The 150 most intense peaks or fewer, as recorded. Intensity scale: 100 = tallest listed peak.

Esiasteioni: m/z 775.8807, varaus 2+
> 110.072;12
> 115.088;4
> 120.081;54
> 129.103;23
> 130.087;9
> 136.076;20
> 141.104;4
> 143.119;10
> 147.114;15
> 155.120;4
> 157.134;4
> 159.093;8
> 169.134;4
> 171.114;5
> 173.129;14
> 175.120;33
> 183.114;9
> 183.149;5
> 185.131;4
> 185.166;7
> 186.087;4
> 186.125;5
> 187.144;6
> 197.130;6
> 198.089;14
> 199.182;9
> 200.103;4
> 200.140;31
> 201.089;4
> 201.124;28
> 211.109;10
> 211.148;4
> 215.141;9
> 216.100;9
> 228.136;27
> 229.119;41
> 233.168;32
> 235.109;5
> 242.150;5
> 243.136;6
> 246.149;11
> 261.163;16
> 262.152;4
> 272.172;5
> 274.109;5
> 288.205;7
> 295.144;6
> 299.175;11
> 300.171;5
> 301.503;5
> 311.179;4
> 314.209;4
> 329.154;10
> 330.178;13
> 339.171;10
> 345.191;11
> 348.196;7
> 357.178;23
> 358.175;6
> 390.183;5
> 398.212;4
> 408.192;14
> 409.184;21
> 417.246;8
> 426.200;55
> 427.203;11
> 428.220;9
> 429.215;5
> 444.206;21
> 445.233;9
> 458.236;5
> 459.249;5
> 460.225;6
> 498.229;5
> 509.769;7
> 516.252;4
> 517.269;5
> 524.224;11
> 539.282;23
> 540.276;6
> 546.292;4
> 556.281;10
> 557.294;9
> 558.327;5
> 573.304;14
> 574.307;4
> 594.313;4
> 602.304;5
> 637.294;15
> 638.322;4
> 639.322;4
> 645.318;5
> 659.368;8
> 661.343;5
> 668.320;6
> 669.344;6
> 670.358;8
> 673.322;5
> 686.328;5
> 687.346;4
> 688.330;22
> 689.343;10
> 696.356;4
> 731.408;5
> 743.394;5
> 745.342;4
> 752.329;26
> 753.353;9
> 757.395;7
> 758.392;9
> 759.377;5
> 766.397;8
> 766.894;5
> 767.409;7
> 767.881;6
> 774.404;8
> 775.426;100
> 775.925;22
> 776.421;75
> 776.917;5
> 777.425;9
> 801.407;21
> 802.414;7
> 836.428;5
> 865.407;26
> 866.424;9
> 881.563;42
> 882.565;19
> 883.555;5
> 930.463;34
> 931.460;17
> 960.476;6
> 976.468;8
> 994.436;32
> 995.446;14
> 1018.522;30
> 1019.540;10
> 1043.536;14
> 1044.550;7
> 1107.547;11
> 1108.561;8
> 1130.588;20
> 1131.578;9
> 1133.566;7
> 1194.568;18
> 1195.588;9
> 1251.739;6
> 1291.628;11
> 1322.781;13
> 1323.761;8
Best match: [+27.9949]-TVQSLEIDLDSM[+15.9949]R, 0.85
Mods: formylation on the N-terminus and oxidation on M12 | Formula: C63H107N17O26S | Theoretical neutral mass: 1549.7294 Da | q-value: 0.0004 | Source protein: Keratin, type I cytoskeletal 18 (KRT18, P05783) | Residues: 302-314 | Order not shown by the fragments: T1-V2, L9-D10, S11-M12
Fragment matches: 175.120: y1 | 201.124: a2 | 211.109: b2-H2O | 229.119: b2 | 339.171: b3-H2O | 357.178: b3 | 409.184: y3 | 426.200: b4-H2O | 427.203: b4-H2O 13C | 444.206: b4 | 539.282: b5-H2O | 540.276: b5-NH3 | 557.294: b5 | 637.294: y5 | 668.320: b6-H2O | 686.328: b6 | 688.330: y6-CH4SO | 752.329: y6 | 801.407: y7-CH4SO | 802.414: y7-CH4SO 13C | 865.407: y7 | 994.436: y8 | 995.446: y8 13C | 1043.536: y9-CH4SO | 1107.547: y9 | 1194.568: y10

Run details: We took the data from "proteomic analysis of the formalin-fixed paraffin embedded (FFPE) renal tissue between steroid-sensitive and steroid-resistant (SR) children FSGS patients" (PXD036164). organism=Homo sapiens. Experimental condition: material: kidney biopsy, formalin-fixed paraffin-embedded; clinical group: focal segmental glomerulosclerosis (children). Proteolytic enzyme: trypsin. Fragmentation was carried out by HCD, with Q Exactive HF as the instrument.